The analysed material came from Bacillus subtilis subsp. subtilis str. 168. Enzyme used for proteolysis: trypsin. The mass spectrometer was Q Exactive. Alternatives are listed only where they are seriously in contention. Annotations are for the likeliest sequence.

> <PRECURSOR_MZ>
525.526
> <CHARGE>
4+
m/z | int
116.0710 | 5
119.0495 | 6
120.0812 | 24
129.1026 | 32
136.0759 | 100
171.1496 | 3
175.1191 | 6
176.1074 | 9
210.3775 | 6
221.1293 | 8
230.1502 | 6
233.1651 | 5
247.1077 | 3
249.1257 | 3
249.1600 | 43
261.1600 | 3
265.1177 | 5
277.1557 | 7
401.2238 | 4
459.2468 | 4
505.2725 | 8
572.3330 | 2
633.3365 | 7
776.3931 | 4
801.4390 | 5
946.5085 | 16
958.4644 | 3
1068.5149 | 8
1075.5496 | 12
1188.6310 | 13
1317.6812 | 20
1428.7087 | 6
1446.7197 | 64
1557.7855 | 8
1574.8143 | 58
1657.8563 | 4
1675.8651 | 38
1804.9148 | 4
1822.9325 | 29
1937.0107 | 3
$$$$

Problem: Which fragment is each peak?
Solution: y1 at 175.1191; y4 at 505.2725; y8 at 946.5085; y9 at 1075.5496; y10 at 1188.6310; y11 at 1317.6812; y12 at 1446.7197; y13 at 1574.8143; y14 at 1675.8651; y15 at 1822.9325; b2 at 277.1557; y12-H2O at 1428.7087; y13-NH3 at 1557.7855; y14-H2O at 1657.8563; y15-H2O at 1804.9148; a2 at 249.1600; int FT-CO at 221.1293; int TK at 230.1502; int LF-CO at 233.1651; int FT at 249.1257; int LF at 261.1600; imm(F) at 120.0812; imm(Y) at 136.0759

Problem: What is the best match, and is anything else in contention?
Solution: YLFTKEELEGLRDQTTR - near certain

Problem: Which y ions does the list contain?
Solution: y1, y4, y8, y9, y10, y11, y12, y13, y14 and y15.